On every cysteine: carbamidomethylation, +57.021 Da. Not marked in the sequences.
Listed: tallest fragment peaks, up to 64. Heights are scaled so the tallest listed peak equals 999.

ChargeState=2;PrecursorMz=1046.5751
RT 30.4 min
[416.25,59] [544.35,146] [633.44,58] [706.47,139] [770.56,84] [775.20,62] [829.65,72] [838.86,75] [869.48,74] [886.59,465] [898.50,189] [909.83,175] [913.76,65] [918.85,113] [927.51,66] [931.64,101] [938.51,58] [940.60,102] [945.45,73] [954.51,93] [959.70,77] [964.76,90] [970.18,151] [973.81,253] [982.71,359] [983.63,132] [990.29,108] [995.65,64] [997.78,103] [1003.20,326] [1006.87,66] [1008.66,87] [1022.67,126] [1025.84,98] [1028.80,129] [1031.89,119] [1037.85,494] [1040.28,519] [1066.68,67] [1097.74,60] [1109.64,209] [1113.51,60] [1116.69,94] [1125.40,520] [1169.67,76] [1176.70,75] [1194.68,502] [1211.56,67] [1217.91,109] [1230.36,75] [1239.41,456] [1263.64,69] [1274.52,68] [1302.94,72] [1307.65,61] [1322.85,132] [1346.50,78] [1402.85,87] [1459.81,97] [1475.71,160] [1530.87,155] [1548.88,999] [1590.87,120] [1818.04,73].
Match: IASSGKPEKPNPGPVATGEKK (confidence 99%)
Monoisotopic mass: 2091.1324 Da; Mass error: +1.5 ppm; Intensity explained: 47%; Backbone bonds with an ion: 14 of 20; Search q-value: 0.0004; Order taken from the database: S3-G5, P7-E8, P14-V15, T17-E19
Annotation: y15+ (1548.88), y12+ (1194.68), precursor-H2O++ (1037.85), y9+ (886.59), b20++ (973.81), b11+ (1109.64), b9+ (898.50), b16+ (1530.87), b6+ (544.35), y10+ (983.63), y13+ (1322.85), y20++ (990.29), b15+ (1459.81), y19++ (954.51), b8+ (770.56), y12-H2O+ (1176.70), y16++ (838.86), y9-NH3+ (869.48), b19+ (1818.04), y8+ (829.65), b13+ (1263.64), b10+ (995.65), y15++ (775.20), y11+ (1097.74), b5+ (416.25), y6+ (633.44)

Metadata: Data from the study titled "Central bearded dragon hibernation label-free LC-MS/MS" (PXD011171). This one is from Pogona vitticeps. The study profiles transcriptome and proteome changes across the hibernation season in a reptile, the central bearded dragon. Brain, heart and skeletal muscle were taken from three male animals per time point; proteomics compared late hibernation with 2 months post-arousal using label-free quantification. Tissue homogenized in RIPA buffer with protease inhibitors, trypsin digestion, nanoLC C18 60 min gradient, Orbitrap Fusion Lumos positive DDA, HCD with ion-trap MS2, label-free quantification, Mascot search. Proteolytic enzyme: trypsin. For these measurements the instrument was Orbitrap Fusion Lumos. Low-resolution MS/MS; allow 0.5 m/z on fragment masses.